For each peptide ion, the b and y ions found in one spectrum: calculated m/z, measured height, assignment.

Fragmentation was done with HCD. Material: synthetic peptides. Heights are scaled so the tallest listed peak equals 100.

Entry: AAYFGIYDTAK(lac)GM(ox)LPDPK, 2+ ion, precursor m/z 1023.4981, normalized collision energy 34
143.081  4 b2
147.113  42 y1
244.166  100 y2
306.145  26 b3
359.193  8 y3
456.245  32 y4
510.235  13 b5
569.329  5 y5
712.342  6 y12(2+)
773.386  10 y7
952.461  14 y16(2+)
973.502  7 y8
1145.587  6 y10
1260.614  7 y11
1423.677  12 y12
1593.783  12 y14

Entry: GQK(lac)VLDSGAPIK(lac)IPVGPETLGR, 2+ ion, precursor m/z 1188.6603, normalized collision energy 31
175.119  3 y1
186.087  2 b2
232.140  5 y2
345.224  2 y3
386.203  21 b3
446.272  1 y4
485.272  4 b4
598.356  3 b5
672.367  4 y6
713.383  2 b6
724.927  1 y13(2+)
729.389  15 y7
760.446  2 y14(2+)
800.415  4 b7
824.469  1 b15(2+)
828.457  2 y8
857.436  2 b8
925.510  100 y9
928.473  10 b9
946.528  1 y18(2+)
1038.594  8 y10
1138.610  2 b11
1238.710  4 y11
1338.726  2 b12
1448.847  38 y13
1451.810  5 b13
1519.884  4 y14
1576.906  7 y15
1647.932  1 b15
1663.938  5 y16
1778.965  3 y17
1892.049  2 y18
1991.117  1 y19

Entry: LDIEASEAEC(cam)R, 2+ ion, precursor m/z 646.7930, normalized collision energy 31
175.119  22 y1
229.118  53 b2
335.150  19 y2
342.202  23 b3
376.156  2 y6(2+)
411.674  1 y7(2+)
464.192  11 y3
471.245  6 b4
532.737  1 y9(2+)
535.229  33 y4
542.282  4 b5
629.314  15 b6
664.272  27 y5
751.304  67 y6
758.357  1 b7
822.341  100 y7
951.384  67 y8
1064.468  20 y9
1179.495  11 y10

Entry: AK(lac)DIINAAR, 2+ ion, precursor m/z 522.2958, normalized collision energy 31
175.119  36 y1
246.156  5 y2
272.160  36 b2
272.664  1 y5(2+)
317.193  6 y3
364.203  1 b6(2+)
387.187  37 b3
431.236  25 y4
435.240  1 b8(2+)
486.777  5 y8(2+)
500.271  4 b4
544.320  36 y5
613.356  1 b5
657.404  30 y6
727.398  1 b6
772.431  100 y7
798.436  1 b7
972.547  1 y8